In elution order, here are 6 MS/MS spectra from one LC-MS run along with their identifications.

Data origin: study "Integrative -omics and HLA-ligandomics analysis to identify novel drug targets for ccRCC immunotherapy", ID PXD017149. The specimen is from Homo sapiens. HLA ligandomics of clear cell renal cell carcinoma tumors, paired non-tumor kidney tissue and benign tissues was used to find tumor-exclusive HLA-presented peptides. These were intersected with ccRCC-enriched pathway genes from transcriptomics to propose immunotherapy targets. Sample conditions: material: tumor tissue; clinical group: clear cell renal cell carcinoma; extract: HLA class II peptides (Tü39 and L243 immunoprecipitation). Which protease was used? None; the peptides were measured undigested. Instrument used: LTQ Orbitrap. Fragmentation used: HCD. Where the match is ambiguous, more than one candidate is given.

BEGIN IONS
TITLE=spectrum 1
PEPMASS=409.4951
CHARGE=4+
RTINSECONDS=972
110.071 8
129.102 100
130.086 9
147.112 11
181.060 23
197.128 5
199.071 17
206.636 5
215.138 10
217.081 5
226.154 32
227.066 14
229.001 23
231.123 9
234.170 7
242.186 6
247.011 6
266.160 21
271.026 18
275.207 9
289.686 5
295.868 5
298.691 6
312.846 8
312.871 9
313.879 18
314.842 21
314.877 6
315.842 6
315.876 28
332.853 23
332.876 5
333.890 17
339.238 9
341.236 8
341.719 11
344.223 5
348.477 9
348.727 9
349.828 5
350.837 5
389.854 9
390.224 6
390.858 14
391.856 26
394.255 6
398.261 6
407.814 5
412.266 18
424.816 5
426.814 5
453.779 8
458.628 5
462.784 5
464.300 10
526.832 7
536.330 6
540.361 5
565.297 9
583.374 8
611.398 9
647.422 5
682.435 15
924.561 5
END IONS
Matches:
#1 EDPKIKEIAAKHKK | very strong
Mods: none
Explained intensity: 42%
Precursor neutral mass: 1633.951 Da
Identified fragments: 147.112 (y1), 275.207 (y2), 412.266 (y3), 206.636 (y3^2+), 540.361 (y4), 611.398 (y5), 682.435 (y6), 341.719 (y6^2+), 398.261 (y7^2+), 924.561 (y8), 462.784 (y8^2+), 526.832 (y9^2+), 583.374 (y10^2+), 647.422 (y11^2+), 464.300 (y12^3+), 348.477 (y12^4+), 129.102 (y1-18), 130.086 (y1-17), 394.255 (y3-18), 453.779 (y8-18^2+), 227.066 (b2-18), 565.297 (b5-18), 217.081 (a2), 339.238 (internal PKI), 110.071 (imm. H), 348.727 (y12^4+ M+1)

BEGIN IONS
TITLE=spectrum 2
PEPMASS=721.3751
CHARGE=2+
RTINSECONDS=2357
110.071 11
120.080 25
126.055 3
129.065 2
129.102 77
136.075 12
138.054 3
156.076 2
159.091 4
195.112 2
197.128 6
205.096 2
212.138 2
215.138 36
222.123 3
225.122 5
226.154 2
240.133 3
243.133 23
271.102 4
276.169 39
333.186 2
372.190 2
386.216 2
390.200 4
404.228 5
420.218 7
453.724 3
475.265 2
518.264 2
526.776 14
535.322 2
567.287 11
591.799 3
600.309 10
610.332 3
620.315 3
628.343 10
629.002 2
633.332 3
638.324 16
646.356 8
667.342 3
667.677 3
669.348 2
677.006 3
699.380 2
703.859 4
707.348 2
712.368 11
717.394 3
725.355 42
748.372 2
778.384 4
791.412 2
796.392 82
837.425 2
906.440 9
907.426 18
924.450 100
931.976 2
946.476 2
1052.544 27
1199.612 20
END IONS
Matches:
#1 EIFKQASAFSRAS | very strong
Mods: none
Explained intensity: 76%
Protein: Transforming growth factor-beta-induced protein ig-h3 (TGFBI, Q15582)
Protein positions: 652-664
Precursor neutral mass: 1440.736 Da
Identified fragments: 333.186 (y3), 420.218 (y4), 567.287 (y5), 638.324 (y6), 725.355 (y7), 796.392 (y8), 924.450 (y9), 1052.544 (y10), 526.776 (y10^2+), 1199.612 (y11), 600.309 (y11^2+), 243.133 (b2), 390.200 (b3), 646.356 (b5), 717.394 (b6), 633.332 (b11^2+), 620.315 (y6-18), 707.348 (y7-18), 778.384 (y8-18), 906.440 (y9-18), 907.426 (y9-17), 453.724 (y9-18^2+), 518.264 (y10-17^2+), 591.799 (y11-17^2+), 225.122 (b2-18), 372.190 (b3-18), 628.343 (b5-18), 699.380 (b6-18), 215.138 (a2), 712.368 (precursor-18^2+), 276.169 (internal FK), 404.228 (internal FKQ), 475.265 (internal FKQA), 120.080 (imm. F)

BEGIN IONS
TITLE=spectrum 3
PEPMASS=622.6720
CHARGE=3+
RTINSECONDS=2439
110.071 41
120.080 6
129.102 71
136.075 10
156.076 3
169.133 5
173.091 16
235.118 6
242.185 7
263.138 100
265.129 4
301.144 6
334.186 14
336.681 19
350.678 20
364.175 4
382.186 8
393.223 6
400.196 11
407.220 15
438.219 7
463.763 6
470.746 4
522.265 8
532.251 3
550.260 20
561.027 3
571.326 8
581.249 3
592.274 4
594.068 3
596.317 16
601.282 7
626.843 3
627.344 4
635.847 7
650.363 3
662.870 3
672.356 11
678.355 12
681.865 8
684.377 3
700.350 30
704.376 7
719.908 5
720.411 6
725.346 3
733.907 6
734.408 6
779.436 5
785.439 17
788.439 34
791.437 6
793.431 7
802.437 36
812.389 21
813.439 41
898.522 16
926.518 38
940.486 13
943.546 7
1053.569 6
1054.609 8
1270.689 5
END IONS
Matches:
#1 GSHRYVILKSEPVHPF | very strong
Mods: none
Explained intensity: 68%
Protein: Prolow-density lipoprotein receptor-related protein 1 (LRP1, Q07954)
Protein positions: 2408-2423
Precursor neutral mass: 1864.994 Da
Identified fragments: 263.138 (y2), 400.196 (y3), 596.317 (y5), 812.389 (y7), 940.486 (y8), 470.746 (y8^2+), 1053.569 (y9), 438.219 (b4), 601.282 (b5), 301.144 (b5^2+), 700.350 (b6), 350.678 (b6^2+), 813.439 (b7), 407.220 (b7^2+), 926.518 (b8), 463.763 (b8^2+), 1054.609 (b9), 571.326 (b10^2+), 1270.689 (b11), 635.847 (b11^2+), 684.377 (b12^2+), 733.907 (b13^2+), 802.437 (b14^2+), 382.186 (y3-18), 626.843 (b11-18^2+), 793.431 (b14-18^2+), 672.356 (a6), 785.439 (a7), 898.522 (a8), 235.118 (internal HP), 242.185 (internal LK), 334.186 (internal PVH), 110.071 (imm. H), 120.080 (imm. F), 136.075 (imm. Y), 627.344 (b11-18^2+ M+1), 734.408 (b13^2+ M+1)

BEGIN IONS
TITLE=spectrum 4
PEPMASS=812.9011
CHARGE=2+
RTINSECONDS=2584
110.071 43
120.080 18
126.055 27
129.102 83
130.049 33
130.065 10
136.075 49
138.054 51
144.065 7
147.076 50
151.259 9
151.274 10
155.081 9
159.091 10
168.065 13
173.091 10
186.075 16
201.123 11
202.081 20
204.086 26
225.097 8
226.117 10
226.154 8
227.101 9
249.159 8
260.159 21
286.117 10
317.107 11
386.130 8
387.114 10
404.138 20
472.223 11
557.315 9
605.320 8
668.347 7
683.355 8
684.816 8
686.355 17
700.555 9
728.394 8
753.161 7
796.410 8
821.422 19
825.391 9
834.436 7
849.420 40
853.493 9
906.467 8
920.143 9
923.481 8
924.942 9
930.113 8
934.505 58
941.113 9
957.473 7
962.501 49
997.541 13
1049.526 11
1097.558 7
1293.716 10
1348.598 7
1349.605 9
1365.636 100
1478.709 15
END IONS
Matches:
#1 SNNRITYISNSDLQ | very strong
Mods: none
Explained intensity: 48%
Protein: Toll-like receptor 2 (TLR2, O60603)
Protein positions: 60-73
Precursor neutral mass: 1623.788 Da
Identified fragments: 147.076 (y1), 260.159 (y2), 202.081 (b2), 472.223 (b4), 686.355 (b6), 849.420 (b7), 962.501 (b8), 1049.526 (b9), 1365.636 (b12), 1478.709 (b13), 130.049 (y1-17), 668.347 (b6-18), 1348.598 (b12-17), 821.422 (a7), 934.505 (a8), 317.107 (internal NSD), 404.138 (internal SNSD), 136.075 (imm. Y), 1349.605 (b12-17 M+1)

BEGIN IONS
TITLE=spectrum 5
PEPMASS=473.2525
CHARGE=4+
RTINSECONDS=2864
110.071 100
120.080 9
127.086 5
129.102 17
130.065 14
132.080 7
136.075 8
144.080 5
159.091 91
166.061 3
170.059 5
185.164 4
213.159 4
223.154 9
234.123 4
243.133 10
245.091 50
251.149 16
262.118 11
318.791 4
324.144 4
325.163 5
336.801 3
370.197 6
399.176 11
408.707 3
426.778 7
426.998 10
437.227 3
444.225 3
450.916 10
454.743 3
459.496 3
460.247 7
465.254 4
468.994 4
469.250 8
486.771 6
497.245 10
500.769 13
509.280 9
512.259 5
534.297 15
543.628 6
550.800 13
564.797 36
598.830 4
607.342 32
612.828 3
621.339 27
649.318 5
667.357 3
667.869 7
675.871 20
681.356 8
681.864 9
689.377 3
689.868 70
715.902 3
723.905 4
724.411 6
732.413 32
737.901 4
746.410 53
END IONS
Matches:
#1 GPGREYRALQLHLHWG | very strong
Mods: none
Explained intensity: 61%
Protein: Carbonic anhydrase 9 (CA9, Q16790)
Protein positions: 215-230
Precursor neutral mass: 1888.981 Da
Identified fragments: 262.118 (y2), 399.176 (y3), 512.259 (y4), 649.318 (y5), 325.163 (y5^2+), 465.254 (y11^3+), 497.245 (b5), 408.707 (b7^2+), 444.225 (b8^2+), 500.769 (b9^2+), 564.797 (b10^2+), 621.339 (b11^2+), 689.868 (b12^2+), 460.247 (b12^3+), 746.410 (b13^2+), 543.628 (b14^3+), 612.828 (b11-17^2+), 681.356 (b12-17^2+), 737.901 (b13-17^2+), 127.086 (a2), 469.250 (a5), 468.994 (precursor-17^4+), 223.154 (internal LH-28), 251.149 (internal LH), 324.144 (internal HW), 437.227 (internal LHW), 110.071 (imm. H), 136.075 (imm. Y), 159.091 (imm. W)

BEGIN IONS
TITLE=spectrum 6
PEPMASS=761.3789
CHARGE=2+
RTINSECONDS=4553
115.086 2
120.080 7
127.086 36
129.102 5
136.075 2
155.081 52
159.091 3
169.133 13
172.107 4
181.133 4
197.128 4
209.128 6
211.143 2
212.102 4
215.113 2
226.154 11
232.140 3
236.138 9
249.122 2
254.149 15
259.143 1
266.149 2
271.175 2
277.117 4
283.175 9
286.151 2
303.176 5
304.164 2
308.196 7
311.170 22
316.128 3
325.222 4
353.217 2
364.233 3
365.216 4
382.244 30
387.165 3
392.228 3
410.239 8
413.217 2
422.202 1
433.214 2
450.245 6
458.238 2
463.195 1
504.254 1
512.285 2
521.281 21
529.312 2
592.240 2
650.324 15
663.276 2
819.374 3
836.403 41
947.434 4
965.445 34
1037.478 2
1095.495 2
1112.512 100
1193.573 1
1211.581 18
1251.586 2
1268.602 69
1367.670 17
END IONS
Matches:
#1 GPVGVFEWEAFARG | very strong
Mods: none
Explained intensity: 90%
Protein: Phosphoglycerate kinase 1 (PGK1, P00558)
Protein positions: 338-351
Precursor neutral mass: 1520.743 Da
Identified fragments: 232.140 (y2), 303.176 (y3), 450.245 (y4), 521.281 (y5), 650.324 (y6), 836.403 (y7), 965.445 (y8), 1112.512 (y9), 1211.581 (y10), 1268.602 (y11), 1367.670 (y12), 155.081 (b2), 254.149 (b3), 311.170 (b4), 410.239 (b5), 215.113 (y2-17), 286.151 (y3-17), 433.214 (y4-17), 504.254 (y5-17), 819.374 (y7-17), 947.434 (y8-18), 1095.495 (y9-17), 1193.573 (y10-18), 1251.586 (y11-17), 236.138 (b3-18), 392.228 (b5-18), 127.086 (a2), 226.154 (a3), 283.175 (a4), 382.244 (a5), 169.133 (internal PV-28), 197.128 (internal PV), 249.122 (internal FE-28), 277.117 (internal FE), 304.164 (internal GVF), 316.128 (internal EW), 353.217 (internal PVGV), 387.165 (internal WEA), 463.195 (internal FEW), 592.240 (internal FEWE), 120.080 (imm. F), 159.091 (imm. W)